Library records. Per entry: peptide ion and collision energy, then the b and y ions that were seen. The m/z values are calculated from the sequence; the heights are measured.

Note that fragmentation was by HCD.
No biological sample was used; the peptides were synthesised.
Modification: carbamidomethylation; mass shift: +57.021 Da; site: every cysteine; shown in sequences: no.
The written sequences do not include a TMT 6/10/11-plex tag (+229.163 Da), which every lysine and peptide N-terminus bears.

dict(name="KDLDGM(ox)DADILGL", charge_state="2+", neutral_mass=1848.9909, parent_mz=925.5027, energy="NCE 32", mz=[132.102, 189.123, 302.207, 567.815, 587.428, 625.329, 660.847, 702.455, 718.361, 774.903, 831.445, 859.955, 930.566, 987.588, 1435.714], intensity=[1, 3, 3, 3, 3, 18, 6, 7, 100, 31, 12, 4, 7, 2, 2], assignment=["y1", "y2", "y3", "b6(2+)", "b1", "b7(2+)", "b8(2+)", "b2", "b9(2+)", "b10(2+)", "b11(2+)", "b12(2+)", "b4", "b5", "b9"])

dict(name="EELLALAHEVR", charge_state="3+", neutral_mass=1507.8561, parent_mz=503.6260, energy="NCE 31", mz=[175.119, 270.648, 274.187, 306.167, 398.227, 403.230, 454.769, 540.289, 553.824, 601.339, 611.326, 618.345, 667.880, 714.424, 795.447, 898.545, 908.531, 969.582], intensity=[10, 45, 23, 26, 16, 23, 6, 53, 5, 71, 54, 11, 2, 100, 14, 13, 1, 8], assignment=["y1", "y4(2+)", "y2", "y5(2+)", "y7(2+)", "y3", "y8(2+)", "y4", "b8(2+)", "b3", "y5", "b9(2+)", "b10(2+)", "b4", "y7", "b6", "y8", "b7"])

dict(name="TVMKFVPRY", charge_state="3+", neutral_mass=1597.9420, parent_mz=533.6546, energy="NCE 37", mz=[182.081, 331.218, 338.182, 430.286, 435.235, 459.796, 533.330, 561.327, 582.864, 585.339, 631.391, 634.873, 681.372, 1038.630, 1169.670], intensity=[3, 10, 1, 10, 12, 41, 100, 5, 59, 8, 7, 11, 6, 2, 2], assignment=["y1", "b1", "y2", "b2", "y3", "b4(2+)", "b5(2+)", "b3", "b6(2+)", "y7(2+)", "b7(2+)", "y8(2+)", "y5", "y6", "y7"])

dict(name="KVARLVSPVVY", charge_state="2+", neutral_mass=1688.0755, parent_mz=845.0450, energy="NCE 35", mz=[182.081, 281.150, 477.271, 513.863, 563.397, 564.303, 587.428, 606.913, 655.440, 686.497, 704.974, 754.508, 757.534, 913.635, 932.556, 1003.594, 1026.719, 1102.662, 1125.787, 1212.819, 1408.940], intensity=[12, 18, 8, 15, 21, 2, 20, 39, 27, 5, 100, 58, 5, 3, 3, 6, 2, 6, 3, 5, 4], assignment=["y1", "y2", "y4", "b5(2+)", "b6(2+)", "y5", "b1", "b7(2+)", "b8(2+)", "b2", "b9(2+)", "b10(2+)", "b3", "b4", "y8", "y9", "b5", "y10", "b6", "b7", "b9"])